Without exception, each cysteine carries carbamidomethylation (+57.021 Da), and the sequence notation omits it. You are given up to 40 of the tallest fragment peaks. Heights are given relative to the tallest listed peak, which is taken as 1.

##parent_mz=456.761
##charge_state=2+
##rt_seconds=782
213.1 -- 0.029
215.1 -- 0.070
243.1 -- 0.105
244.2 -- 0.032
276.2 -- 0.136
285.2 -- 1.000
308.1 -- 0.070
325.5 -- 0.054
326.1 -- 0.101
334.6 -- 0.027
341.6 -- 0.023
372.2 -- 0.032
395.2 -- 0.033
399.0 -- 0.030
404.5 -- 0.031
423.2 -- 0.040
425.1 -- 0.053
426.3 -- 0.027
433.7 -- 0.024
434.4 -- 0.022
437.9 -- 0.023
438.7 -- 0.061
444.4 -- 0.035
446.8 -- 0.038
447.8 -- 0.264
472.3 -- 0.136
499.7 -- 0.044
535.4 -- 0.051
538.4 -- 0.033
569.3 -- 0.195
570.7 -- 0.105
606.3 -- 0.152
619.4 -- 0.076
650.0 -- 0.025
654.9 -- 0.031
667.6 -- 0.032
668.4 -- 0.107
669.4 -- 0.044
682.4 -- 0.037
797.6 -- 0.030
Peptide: ETLPPVTR - 99%
Mods: none
Molecular formula: C40H69N11O13
Bonds covered: 5 of 7
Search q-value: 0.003
Explained peaks: {"y5 2+": 285.2, "parent-H2O 2+": 447.8, "y5": 569.3, "y4": 472.3, "y2": 276.2, "b3-H2O": 326.1, "b6-H2O": 619.4, "b4-H2O": 423.2, "y6": 682.4, "b5": 538.4, "b2-H2O": 213.1}

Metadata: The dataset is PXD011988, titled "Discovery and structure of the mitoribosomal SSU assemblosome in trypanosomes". The sample under study is from Trypanosoma brucei brucei TREU927. Sample conditions: strain: TREU927; material: affinity-purified mitoribosomal small subunit assembly intermediate. Digestion of the proteins employed trypsin. Acquisition instrument: LTQ Orbitrap Elite. Low-resolution MS/MS; allow 0.5 m/z on fragment masses.